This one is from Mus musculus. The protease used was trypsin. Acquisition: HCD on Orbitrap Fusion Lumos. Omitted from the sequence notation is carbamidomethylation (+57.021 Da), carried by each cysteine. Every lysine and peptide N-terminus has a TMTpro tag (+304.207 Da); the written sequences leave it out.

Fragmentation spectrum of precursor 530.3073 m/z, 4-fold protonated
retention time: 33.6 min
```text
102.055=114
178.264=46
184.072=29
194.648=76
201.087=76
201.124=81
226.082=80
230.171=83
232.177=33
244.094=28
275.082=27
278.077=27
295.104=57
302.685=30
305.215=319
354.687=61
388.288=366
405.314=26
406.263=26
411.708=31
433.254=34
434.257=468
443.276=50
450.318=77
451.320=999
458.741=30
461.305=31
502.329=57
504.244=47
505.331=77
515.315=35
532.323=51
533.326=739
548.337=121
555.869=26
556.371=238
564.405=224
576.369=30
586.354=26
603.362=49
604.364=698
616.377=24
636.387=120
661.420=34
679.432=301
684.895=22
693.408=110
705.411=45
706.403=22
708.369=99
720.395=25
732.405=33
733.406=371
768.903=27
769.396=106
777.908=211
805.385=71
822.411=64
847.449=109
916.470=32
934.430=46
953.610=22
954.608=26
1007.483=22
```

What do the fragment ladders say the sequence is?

From precursor m/z 530.3073 and charge 4+, the neutral mass comes to 2117.200 Da.

y series read C-terminus first; origin at water plus a proton (19.018):
y1 451.320: +432.302 = K(+304.21)
y2 564.405: +113.085 = L/I
y3 679.432: +115.027 = D
Last y ion to whole peptide (MH+): 1438.78 = a stretch that the mass alone does not identify

b ladder, read from the N-terminal end, beginning with a proton (1.007):
b1 434.257: +433.250 = E with the terminal +304.21
b2 533.326: +99.069 = V
b3 604.364: +71.038 = A
b4 733.406: +129.042 = E
b5 847.449: +114.043 = N
b6 1007.483: +160.034 = C(+57.02)

Between the cleavages of b 1007.483 and y 679.432, by the precursor mass: 432.30 = K(+304.21)

Answer: the peptide is EVAENCKDIK, with calculated mass 2117.197 Da. The ladders do not distinguish L from I.

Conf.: 0.99
Ions assigned: 102.055 -> imm. E | 201.087 -> int AE | 226.082 -> int EN-H2O | 244.094 -> int EN | 275.082 -> int NC | 305.215 -> intact tag | 406.263 -> a1+ | 434.257 -> b1+ | 451.320 -> y1+ | 505.331 -> a2+ | 515.315 -> b2-H2O+ | 533.326 -> b2+ | 548.337 -> int KD | 556.371 -> y4++ | 564.405 -> y2+ | 576.369 -> a3+ | 586.354 -> b3-H2O+ | 604.364 -> b3+ | 636.387 -> y5++ | 661.420 -> y3-H2O+ | 679.432 -> y3+ | 684.895 -> y6-NH3++ | 693.408 -> y6++ | 705.411 -> a4+ | 708.369 -> int CKD | 720.395 -> b7++ | 733.406 -> b4+ | 768.903 -> b8-H2O++ | 769.396 -> b8-NH3++ | 777.908 -> b8++ | 822.411 -> int NCKD | 847.449 -> b5+ | 1007.483 -> b6+